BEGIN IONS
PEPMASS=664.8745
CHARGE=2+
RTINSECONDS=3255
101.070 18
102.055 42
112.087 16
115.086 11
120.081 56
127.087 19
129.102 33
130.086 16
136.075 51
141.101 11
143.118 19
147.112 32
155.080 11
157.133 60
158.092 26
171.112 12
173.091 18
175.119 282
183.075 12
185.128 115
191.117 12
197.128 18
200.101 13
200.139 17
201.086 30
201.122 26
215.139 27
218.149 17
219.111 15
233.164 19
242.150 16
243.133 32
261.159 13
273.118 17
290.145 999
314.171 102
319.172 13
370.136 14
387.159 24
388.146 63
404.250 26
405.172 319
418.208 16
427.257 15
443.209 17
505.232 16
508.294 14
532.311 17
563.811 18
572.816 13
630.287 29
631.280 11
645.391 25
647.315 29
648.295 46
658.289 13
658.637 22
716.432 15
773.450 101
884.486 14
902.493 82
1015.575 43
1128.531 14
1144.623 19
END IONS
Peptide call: LAELEGALQK(cm)AK (favoured)
Observed mass: 1327.734 Da
Identified fragments: 147.112 = y1; 218.149 = y2; 404.250 = y3; 532.311 = y4; 645.391 = y5; 716.432 = y6; 773.450 = y7; 902.493 = y8; 1015.575 = y9; 508.294 = y9 2+; 1144.623 = y10; 572.816 = y10 2+; 185.128 = b2; 314.171 = b3; 427.257 = b4; 129.102 = y1-H2O; 130.086 = y1-NH3; 200.139 = y2-H2O; 201.122 = y2-NH3; 884.486 = y8-H2O; 563.811 = y10-H2O 2+; 157.133 = a2; 242.150 = internal-GAL; 101.070 = immonium Q; 102.055 = immonium E

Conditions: The sample is from Homo sapiens. For digestion, trypsin was used. The fragmentation method was HCD, and the measurements were made on Q Exactive.